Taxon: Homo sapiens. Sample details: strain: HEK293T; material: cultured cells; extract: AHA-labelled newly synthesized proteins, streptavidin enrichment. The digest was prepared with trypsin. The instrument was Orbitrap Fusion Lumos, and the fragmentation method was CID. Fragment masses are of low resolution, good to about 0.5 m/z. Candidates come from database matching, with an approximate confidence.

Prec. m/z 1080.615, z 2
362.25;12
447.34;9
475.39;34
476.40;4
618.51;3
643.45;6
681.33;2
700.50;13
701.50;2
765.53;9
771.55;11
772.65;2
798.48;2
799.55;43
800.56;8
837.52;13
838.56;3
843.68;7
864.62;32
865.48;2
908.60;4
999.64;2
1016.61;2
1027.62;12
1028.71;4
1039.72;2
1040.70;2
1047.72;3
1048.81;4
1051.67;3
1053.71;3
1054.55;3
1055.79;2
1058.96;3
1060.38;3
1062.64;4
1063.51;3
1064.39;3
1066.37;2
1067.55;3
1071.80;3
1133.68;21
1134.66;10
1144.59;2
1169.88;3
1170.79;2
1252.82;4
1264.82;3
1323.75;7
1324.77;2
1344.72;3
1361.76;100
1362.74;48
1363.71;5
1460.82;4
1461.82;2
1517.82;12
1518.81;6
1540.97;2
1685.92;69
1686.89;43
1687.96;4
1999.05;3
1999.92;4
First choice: (tmtpro)-GIPAGVPMPQAPAGLAGPVR [highly likely, 90%]
PTMs: a TMTpro tag on the N-terminus | Chemical formula: C91[13C]7H163N25[15N]2O25S | Explained intensity: 81% | Species: Homo sapiens | Measured neutral mass: 2159.215 Da | Order not fixed by the main ion series: P3-A4, P9-Q10, P12-R20
Labelled peaks: 362.25: b1, 447.34: a2, 475.39: b2, 476.40: b2 isotope, 643.45: b4, 681.33: y14++, 700.50: b5, 701.50: b5 isotope, 771.55: a6, 799.55: b6, 800.56: b6 isotope, 837.52: y9, 838.56: y9 isotope, 843.68: y18++, 908.60: y10, 999.64: a8, 1027.62: b8, 1028.71: b8 isotope, 1071.80: precursor-H2O++, 1133.68: y12, 1134.66: y12 isotope, 1252.82: b10, 1264.82: y13, 1323.75: b11, 1324.77: b11 isotope, 1344.72: y14-NH3, 1361.76: y14, 1362.74: y14 isotope, 1460.82: y15, 1461.82: y15 isotope, 1517.82: y16, 1518.81: y16 isotope, 1685.92: y18, 1686.89: y18 isotope